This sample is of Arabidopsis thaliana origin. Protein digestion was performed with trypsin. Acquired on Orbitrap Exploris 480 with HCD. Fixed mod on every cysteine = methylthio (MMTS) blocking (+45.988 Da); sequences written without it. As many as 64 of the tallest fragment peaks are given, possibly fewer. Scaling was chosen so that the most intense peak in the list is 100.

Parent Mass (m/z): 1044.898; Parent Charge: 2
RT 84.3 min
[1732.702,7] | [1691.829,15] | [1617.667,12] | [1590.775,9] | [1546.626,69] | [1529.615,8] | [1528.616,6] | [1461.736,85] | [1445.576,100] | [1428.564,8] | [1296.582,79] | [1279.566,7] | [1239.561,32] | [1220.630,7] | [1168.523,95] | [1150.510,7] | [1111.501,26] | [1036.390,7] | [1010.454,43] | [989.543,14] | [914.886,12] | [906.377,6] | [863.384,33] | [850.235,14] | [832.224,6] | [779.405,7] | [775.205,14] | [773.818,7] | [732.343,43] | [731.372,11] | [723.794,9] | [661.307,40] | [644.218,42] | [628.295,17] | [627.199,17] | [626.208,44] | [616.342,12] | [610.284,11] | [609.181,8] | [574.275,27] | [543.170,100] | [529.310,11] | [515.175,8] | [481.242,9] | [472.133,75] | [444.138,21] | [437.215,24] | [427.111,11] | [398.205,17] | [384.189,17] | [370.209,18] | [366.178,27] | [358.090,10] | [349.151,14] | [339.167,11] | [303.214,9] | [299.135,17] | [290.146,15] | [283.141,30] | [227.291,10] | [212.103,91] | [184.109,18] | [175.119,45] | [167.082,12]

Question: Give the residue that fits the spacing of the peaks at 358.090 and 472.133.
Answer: A gap of 114.043 fits asparagine (N), residue mass 114.043.

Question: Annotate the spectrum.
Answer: 175.119: y1, 290.146: y2, 437.215: y3, 574.275: y4, 661.307: y5, 732.343: y6, 863.384: y7, 1010.454: y8, 1111.501: y9, 1168.523: y10, 1239.561: y11, 1296.582: y12, 1445.576: y13, 1546.626: y14, 773.818: y14^2, 1617.667: y15, 914.886: y17^2, 358.090: b3, 472.133: b4, 543.170: b5, 644.218: b6, 850.235: b8, 1150.510: y10-H2O, 1279.566: y12-NH3, 1428.564: y13-NH3, 1528.616: y14-H2O, 906.377: y17-NH3^2, 626.208: b6-H2O, 775.205: b7-H2O, 832.224: b8-H2O, 444.138: a4, 515.175: a5, 1036.390: p-NH3^2, 184.109: int(PN-CO), 212.103: int(PN), 283.141: int(PNA), 384.189: int(PNAT), 1529.615: y14-H2O 13C

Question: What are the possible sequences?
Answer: (-18.01)-ECPNATCGAGTFMASHFDR 90%

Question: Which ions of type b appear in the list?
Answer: b3, b4, b5, b6 and b8.